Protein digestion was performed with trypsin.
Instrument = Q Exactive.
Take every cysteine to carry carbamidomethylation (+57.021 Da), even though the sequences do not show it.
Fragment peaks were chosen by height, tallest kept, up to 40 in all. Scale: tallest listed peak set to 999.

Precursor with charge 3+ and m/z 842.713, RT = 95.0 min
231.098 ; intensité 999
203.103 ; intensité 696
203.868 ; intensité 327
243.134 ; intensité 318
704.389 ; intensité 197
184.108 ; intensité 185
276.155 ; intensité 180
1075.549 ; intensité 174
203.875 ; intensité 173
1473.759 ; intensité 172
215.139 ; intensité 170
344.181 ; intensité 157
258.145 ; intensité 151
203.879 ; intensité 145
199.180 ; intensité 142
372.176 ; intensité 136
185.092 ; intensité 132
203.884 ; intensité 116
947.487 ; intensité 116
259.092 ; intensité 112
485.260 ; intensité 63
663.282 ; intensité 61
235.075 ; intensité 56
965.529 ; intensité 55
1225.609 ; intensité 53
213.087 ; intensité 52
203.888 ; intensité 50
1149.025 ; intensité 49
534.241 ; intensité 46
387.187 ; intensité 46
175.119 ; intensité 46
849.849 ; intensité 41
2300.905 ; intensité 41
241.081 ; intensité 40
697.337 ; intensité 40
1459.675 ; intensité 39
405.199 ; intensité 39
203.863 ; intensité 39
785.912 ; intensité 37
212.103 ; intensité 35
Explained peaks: 203.103 -> y3^2+; 213.087 -> b2-H2O; 215.139 -> int. EL-CO; 231.098 -> b2; 241.081 -> int. EE-H2O; 243.134 -> int. EL; 258.145 -> y2-H2O; 259.092 -> int. EE; 276.155 -> y2; 344.181 -> b3; 372.176 -> int. ELE; 387.187 -> y3-H2O; 405.199 -> y3; 485.260 -> int. LEEL; 534.241 -> y4; 663.282 -> y5; 697.337 -> b6-H2O; 849.849 -> y13^2+
Shortlist:
1) TELEELLNDQMERFDEEEEK, strong, 90%
PTMs: none; Theoretical neutral mass: 2525.1115 Da; Matched intensity: 58%; Bond coverage: 7 of 19